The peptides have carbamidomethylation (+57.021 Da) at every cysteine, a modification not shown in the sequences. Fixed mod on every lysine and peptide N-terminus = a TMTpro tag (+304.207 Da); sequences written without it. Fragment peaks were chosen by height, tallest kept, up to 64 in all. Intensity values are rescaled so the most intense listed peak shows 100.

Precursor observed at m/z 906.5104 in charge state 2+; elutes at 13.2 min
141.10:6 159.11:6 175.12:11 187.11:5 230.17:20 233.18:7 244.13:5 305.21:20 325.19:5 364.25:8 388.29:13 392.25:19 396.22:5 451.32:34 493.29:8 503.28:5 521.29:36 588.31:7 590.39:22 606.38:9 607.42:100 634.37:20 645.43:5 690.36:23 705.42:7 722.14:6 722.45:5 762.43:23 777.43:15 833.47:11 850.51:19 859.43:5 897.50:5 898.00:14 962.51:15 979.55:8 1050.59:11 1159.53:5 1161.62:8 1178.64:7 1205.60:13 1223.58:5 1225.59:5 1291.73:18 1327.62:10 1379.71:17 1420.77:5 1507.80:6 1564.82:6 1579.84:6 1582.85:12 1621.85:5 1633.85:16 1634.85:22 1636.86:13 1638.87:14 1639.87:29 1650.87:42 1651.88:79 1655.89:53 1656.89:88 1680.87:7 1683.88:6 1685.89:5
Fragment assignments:
305.21,tag ion
364.25,a1
392.25,b1
451.32,y1
493.29,a2
503.28,b2-18
521.29,b2
590.39,y2-17
606.38,a3
607.42,y2
634.37,b3
705.42,y3-17
722.45,y3
762.43,b4
833.47,b5
850.51,y4
897.50,precursor-18(2+)
898.00,precursor-17(2+)
962.51,b6
979.55,y5
1050.59,y6
1161.62,y7-17
1178.64,y7
1205.60,b8
1291.73,y8
1420.77,y9
Candidates: {"SEIQAEQDRK": 0.99}
Elemental formula: C64[13C]14H132N18[15N]4O26
Matched intensity: 43%
Bonds covered: 9 of 9
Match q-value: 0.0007
Observed mass: 1811.006 Da
Order not fixed by the main ion series: none

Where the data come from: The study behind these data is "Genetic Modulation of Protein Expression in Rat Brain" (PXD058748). Taxon: Rattus norvegicus. Experimental condition: material: whole brain. Proteins were digested with trypsin. Spectra were acquired by HCD fragmentation; the instrument was Orbitrap Fusion.